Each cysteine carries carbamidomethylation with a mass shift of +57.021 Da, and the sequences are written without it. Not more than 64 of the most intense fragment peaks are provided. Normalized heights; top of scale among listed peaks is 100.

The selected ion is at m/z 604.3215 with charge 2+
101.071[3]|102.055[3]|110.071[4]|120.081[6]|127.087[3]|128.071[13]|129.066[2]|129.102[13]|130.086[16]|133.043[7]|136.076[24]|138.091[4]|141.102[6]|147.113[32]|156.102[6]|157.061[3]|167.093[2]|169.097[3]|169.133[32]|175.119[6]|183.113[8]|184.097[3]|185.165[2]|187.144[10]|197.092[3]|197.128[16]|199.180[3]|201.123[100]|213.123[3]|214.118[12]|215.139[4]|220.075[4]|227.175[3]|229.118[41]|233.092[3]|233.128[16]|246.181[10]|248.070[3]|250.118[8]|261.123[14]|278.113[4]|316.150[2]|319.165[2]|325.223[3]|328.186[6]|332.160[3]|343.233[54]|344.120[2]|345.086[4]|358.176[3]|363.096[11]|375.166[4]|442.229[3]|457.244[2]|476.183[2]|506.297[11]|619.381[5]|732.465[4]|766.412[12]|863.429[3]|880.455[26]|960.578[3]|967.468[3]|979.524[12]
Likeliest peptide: DLVNYPYPVK [0.99]
Chemical formula: C58H86N12O16
Precursor error: -0.0 ppm
Intensity explained: 75%
Bond coverage: 7 of 9
Protein: ATP synthase subunit b (Bma-asb-1, A0A0H5S422)
Location: 104-113
Observed mass: 1206.628 Da
Stretches of unproven order: D1-L2, Y5-P6
Annotation: 129.102 -> y1-H2O, 130.086 -> y1-NH3, 136.076 -> immonium Y, 147.113 -> y1, 169.133 -> internal PV-CO, 197.128 -> internal PV, 201.123 -> a2, 214.118 -> internal VN, 229.118 -> b2, 233.128 -> internal YP-CO, 246.181 -> y2, 250.118 -> internal NY-CO, 261.123 -> internal YP, 278.113 -> internal NY, 325.223 -> y3-H2O, 328.186 -> b3, 343.233 -> y3, 358.176 -> internal PYP, 375.166 -> internal NYP, 442.229 -> b4, 457.244 -> internal PYPV, 506.297 -> y4, 766.412 -> y6, 863.429 -> y7-NH3, 880.455 -> y7, 979.524 -> y8

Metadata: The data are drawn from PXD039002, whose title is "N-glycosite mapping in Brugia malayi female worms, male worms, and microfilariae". The sample is from Brugia malayi. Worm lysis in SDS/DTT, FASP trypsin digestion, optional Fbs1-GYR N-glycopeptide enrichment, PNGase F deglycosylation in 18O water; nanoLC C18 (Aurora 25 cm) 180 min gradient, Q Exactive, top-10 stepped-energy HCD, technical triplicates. The proteins underwent trypsin digestion. These are HCD spectra acquired on Q Exactive.